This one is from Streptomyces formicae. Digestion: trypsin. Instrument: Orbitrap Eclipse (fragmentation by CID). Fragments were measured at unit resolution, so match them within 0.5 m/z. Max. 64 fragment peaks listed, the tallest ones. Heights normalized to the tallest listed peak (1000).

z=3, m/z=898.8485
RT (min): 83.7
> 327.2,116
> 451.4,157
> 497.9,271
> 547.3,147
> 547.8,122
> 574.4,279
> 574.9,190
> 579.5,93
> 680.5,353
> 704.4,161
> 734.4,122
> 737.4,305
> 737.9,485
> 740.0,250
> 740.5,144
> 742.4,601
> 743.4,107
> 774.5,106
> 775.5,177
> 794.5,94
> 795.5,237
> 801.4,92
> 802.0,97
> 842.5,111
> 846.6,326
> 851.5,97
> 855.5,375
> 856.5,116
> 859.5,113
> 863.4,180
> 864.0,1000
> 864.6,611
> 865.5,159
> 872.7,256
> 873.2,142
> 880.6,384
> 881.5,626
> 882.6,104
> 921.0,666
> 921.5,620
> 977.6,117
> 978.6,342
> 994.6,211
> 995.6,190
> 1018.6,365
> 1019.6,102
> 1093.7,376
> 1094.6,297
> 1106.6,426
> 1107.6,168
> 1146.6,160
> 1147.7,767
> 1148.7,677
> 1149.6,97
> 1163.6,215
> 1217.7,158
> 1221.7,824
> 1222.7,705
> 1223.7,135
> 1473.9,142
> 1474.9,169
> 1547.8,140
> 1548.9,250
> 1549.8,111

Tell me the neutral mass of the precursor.
Using (m/z − 1.00728) × 3, the mass is 2693.524 Da.

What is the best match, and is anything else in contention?
(tmtpro)-SVGADFIVQPTQPGISITQK(tmtpro)
Reliability: confident, 99%
Lower-ranked matches: none

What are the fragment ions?
451.4 = y1; 547.3 = b8(2+); 574.4 = y8(2+); 579.5 = y2; 680.5 = y3; 734.4 = b5; 737.4 = y11(2+); 774.5 = b12(2+); 775.5 = y4-H2O; 802.0 = y12(2+); 863.4 = b6-H2O or y5-NH3; 880.6 = y5; 881.5 = b6; 882.6 = b6 13C; 994.6 = b7; 1093.7 = b8; 1094.6 = b8 13C; 1147.7 = y8; 1148.7 = y8 13C; 1221.7 = b9; 1222.7 = b9 13C; 1473.9 = y11; 1547.8 = b12

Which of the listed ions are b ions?
b5, b6, b7, b8, b9 and b12.

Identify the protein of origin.
Putative ABC transporter integral membrane protein (KY5_3311c, A0A291Q9F4), residues 531 to 550.